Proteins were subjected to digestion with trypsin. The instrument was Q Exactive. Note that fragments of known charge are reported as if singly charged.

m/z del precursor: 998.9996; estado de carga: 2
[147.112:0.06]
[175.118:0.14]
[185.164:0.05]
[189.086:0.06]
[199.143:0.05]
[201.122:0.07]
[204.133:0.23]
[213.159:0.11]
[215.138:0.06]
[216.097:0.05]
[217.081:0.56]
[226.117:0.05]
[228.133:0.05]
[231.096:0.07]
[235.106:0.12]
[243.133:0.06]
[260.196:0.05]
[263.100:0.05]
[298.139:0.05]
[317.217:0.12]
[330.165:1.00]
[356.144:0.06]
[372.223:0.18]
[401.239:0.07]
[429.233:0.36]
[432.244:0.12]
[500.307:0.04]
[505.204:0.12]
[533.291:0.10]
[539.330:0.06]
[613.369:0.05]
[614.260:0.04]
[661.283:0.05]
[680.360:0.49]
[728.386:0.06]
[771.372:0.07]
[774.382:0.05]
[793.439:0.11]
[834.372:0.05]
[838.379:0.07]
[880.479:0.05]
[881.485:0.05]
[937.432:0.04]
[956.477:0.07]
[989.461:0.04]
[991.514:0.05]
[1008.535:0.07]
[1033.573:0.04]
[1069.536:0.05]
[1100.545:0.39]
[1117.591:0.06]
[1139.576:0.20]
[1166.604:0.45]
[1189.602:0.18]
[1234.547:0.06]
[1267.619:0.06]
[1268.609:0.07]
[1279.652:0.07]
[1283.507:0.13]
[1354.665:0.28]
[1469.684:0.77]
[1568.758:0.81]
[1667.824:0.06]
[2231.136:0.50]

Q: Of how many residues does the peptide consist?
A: A total of 18 residues.

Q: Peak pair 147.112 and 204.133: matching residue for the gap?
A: The peaks are 57.021 apart, matching glycine (G) with residue mass 57.021.

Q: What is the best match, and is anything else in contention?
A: {"SELVVDSQMQSIFTDIGK": "99%"}

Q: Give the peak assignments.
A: y1 147.112, internal-LV-CO 185.164, a2 189.086, internal-VV 199.143, internal-SI 201.122, y2 204.133, internal-LV 213.159, internal-EL-CO 215.138, internal-SQ 216.097, b2 217.081, internal-EL 243.133, y3 317.217, b3 330.165, a4 401.239, b4 429.233, y4 432.244, y5 533.291, y6 680.360, y7 793.439, y8 880.479, y8 M+1 881.485, b9 989.461, y9-NH3 991.514, y9 1008.535, y10 1139.576, y11 1267.619, y12 1354.665, y13 1469.684, y14 1568.758, y15 1667.824

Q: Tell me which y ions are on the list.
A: y1, y2, y3, y4, y5, y6, y7, y8, y9, y10, y11, y12, y13, y14 and y15.

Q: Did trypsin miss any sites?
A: Zero missed sites.